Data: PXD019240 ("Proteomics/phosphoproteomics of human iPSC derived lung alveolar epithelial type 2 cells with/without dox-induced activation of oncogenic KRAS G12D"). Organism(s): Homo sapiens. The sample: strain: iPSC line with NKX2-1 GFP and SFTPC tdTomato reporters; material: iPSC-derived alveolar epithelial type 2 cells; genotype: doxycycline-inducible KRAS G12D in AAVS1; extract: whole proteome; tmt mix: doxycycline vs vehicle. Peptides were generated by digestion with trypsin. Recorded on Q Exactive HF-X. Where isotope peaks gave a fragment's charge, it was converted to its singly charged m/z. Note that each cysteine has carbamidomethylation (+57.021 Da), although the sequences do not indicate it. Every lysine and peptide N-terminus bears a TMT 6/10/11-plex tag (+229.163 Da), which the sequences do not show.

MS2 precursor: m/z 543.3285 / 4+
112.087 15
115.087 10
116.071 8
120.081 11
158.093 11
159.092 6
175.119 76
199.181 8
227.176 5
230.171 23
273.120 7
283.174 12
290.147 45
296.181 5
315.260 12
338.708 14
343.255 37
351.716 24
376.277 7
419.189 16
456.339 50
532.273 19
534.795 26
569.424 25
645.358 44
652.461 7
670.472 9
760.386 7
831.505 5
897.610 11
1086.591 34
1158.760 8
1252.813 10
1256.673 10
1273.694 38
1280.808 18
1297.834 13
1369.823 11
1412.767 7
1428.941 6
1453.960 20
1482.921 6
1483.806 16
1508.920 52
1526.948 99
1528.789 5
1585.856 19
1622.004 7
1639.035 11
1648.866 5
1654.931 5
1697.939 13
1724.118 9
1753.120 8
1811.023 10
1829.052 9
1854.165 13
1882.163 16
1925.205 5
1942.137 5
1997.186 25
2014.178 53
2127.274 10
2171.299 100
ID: IILTARPFRLDLLEDR (0.99)
Modifications: only the fixed ones; Formula: C96[13C]4H169N26[15N]O26; Precursor mass error: +0.6 ppm; Protein match: Neutral alpha-glucosidase AB (GANAB, Q14697); Taxon: Homo sapiens; Precursor neutral mass: 2169.285 Da; Order not shown by the fragments: A5-R6, P7-R9
Fragment ions:
imm. R-NH3	112.087
imm. F	120.081
y1-NH3	158.093
y1	175.119
IL-CO internal	199.181
IL internal	227.176
whole tag	230.171
y2-NH3	273.120
y2	290.147
a1	315.260
b1	343.255
y3	419.189
b2	456.339
y4	532.273
b3	569.424
y5	645.358
b4-H2O	652.461
b4	670.472
y6	760.386
b6	897.610
y10-NH3	1256.673
y10	1273.694
b9-NH3	1280.808
b9	1297.834
y11-NH3	1412.767
y12-NH3	1483.806
b11-NH3	1508.920
b12-NH3	1622.004
b12	1639.035
y14-NH3	1697.939
y15-NH3	1811.023